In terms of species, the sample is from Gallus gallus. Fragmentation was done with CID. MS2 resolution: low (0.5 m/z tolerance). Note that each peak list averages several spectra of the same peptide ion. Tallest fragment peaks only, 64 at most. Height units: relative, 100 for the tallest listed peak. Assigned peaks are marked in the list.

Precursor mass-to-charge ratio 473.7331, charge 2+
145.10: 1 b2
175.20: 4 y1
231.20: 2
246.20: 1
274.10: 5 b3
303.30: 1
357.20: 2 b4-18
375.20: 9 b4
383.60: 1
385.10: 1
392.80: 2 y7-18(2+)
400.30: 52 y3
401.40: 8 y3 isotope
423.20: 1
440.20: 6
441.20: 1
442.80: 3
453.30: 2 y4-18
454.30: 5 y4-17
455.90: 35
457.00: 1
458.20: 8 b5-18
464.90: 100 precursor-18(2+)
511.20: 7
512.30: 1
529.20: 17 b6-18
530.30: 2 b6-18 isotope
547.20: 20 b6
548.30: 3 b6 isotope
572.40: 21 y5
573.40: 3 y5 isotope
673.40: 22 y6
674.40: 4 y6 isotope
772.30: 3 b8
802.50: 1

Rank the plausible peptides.
SGETTAPQR (confidence 0.99)

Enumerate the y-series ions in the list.
y1, y3, y5 and y6.

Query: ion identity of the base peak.
It is precursor-18(2+) at m/z 464.90: the whole peptide after loss of water.